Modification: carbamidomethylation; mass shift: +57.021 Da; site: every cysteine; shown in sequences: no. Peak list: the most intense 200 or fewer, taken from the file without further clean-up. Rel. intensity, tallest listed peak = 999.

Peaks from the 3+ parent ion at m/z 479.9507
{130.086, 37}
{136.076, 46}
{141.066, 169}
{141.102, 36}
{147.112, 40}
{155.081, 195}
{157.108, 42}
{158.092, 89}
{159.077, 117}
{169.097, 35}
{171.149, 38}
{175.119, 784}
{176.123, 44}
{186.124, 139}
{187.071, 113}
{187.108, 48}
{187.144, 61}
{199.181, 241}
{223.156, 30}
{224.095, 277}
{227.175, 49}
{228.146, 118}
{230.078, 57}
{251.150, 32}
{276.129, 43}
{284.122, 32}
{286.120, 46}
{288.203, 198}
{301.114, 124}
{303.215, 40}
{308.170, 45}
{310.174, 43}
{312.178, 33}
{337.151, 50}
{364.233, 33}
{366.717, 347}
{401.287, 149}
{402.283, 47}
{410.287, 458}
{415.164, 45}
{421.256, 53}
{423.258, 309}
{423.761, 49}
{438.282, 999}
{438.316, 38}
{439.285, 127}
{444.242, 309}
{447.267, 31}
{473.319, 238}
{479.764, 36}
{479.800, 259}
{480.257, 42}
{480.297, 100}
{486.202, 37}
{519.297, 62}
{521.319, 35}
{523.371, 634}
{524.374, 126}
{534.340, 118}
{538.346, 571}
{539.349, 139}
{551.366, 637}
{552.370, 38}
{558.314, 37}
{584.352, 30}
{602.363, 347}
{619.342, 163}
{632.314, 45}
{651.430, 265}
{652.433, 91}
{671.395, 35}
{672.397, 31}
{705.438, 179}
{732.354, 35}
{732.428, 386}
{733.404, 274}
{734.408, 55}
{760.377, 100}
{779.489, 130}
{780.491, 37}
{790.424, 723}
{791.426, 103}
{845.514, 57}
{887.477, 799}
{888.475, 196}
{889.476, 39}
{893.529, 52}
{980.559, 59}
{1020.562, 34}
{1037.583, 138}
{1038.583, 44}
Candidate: RAPLIPGMEAVKR
Certainty: 0.99
Modified residues: none | Molecular formula: C63H112N20O16S | Matched intensity: 60% | Cleavages seen: 10 of 12 | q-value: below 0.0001
Labelled peaks: b4 (438.282); y8 (887.477); y1 (175.119); y7 (790.424); b5 (551.366); a5 (523.371); a4 (410.287); y5 (602.363); y8^2 (444.242); y6 (733.404); int LI-CO (199.181); y4 (473.319); y8+i (888.475); int PG (155.081); b7 (705.438); b4+i (439.285); a5+i (524.374); b2 (228.146); b5-NH3 (534.340); y7+i (791.426); y1-NH3 (158.092); y6+i (734.408); b4-NH3 (421.256); int LI (227.175); y3 (402.283); int PGM (286.120); int PGME (415.164); b3-NH3 (308.170); y1+i (176.123); y1-H2O (157.108); y2 (303.215); y8+2i (889.476); b5+i (552.370); int PGMEA (486.202); int AP-CO (141.102); int AP (169.097); y5-H2O (584.352)

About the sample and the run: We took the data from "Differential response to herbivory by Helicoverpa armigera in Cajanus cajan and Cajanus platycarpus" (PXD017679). Sample organism: Cajanus cajan. Recorded for this sample: material: leaf. Proteins were subjected to digestion with trypsin. The experiment used Q Exactive HF as its mass spectrometer.